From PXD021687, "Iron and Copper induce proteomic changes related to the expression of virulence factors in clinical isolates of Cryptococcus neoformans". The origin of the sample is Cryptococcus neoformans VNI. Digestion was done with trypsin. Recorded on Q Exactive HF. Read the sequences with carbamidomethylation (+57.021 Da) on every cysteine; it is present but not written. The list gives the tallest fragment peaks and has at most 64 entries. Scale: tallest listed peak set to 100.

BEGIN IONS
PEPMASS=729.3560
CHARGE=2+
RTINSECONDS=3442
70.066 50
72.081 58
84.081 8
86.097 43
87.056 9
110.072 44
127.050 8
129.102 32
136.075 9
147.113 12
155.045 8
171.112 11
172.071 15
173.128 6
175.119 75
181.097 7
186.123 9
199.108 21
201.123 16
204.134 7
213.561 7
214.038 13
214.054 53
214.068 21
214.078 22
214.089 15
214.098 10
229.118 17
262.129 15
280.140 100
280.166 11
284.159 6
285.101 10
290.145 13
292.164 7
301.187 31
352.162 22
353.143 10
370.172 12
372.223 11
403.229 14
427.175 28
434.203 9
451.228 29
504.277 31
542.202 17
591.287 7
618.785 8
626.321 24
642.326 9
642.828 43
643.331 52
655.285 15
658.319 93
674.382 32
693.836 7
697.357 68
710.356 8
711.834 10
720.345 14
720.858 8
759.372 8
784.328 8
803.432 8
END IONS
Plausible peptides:
#1 AAHM[+15.9949]DLEGLTLDR (confident)
Formula: C60H100N18O22S
Precursor mass error: -0.4 ppm
Explained intensity: 47%
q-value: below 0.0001
Protein: Argininosuccinate synthase (CNAG_00930, J9VRF4)
Protein positions: 296-308
Order not fixed by the main ion series: G8-L9
Labelled peaks: {"280.140": "b3", "658.319": "y11(2+)", "175.119": "y1", "697.357": "parent-CH4SO(2+)", "110.072": "immonium H", "86.097": "immonium L/I", "674.382": "y6", "504.277": "y4", "427.175": "b4", "626.321": "y11-CH4SO(2+)", "542.202": "b5", "655.285": "b6", "262.129": "b3-H2O", "720.345": "parent-H2O(2+)", "403.229": "y3", "290.145": "y2", "784.328": "b7", "803.432": "y7", "591.287": "b6-CH4SO", "693.836": "y12(2+)"}